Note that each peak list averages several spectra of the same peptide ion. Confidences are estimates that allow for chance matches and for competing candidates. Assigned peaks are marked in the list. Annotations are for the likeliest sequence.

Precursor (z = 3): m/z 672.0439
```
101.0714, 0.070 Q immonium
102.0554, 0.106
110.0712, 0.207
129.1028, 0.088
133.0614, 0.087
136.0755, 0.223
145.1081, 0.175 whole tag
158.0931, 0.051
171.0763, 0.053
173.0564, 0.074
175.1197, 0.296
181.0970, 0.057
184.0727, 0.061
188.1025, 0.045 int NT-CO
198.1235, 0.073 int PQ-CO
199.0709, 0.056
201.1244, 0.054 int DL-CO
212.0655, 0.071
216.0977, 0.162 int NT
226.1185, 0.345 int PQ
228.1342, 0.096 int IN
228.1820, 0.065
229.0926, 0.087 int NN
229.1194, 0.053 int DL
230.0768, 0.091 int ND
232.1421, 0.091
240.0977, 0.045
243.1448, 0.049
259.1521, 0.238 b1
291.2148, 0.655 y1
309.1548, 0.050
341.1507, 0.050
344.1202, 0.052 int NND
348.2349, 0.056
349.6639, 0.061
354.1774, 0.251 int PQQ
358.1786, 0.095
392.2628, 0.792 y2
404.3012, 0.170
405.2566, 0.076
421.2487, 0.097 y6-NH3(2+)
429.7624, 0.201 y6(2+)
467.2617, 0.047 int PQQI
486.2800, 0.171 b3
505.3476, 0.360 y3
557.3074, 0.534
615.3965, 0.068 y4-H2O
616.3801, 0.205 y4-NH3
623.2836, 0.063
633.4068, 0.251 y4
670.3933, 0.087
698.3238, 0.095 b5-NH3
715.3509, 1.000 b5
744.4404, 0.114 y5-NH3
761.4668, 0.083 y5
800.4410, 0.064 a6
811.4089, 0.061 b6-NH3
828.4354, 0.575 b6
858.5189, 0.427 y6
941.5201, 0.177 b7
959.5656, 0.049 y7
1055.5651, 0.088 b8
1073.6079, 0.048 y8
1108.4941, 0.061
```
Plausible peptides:
#1 [iTRAQ4plex]-NINNDLLNTPQQITK[iTRAQ4plex]	0.99
Mods: an iTRAQ 4-plex tag on the N-terminus and an iTRAQ 4-plex tag on K15; Molecular formula: C81[13C]6H148N24[15N]2O28; Share of listed intensity explained: 71%

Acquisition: The sample comes from Plasmodium falciparum. Fragmentation | HCD.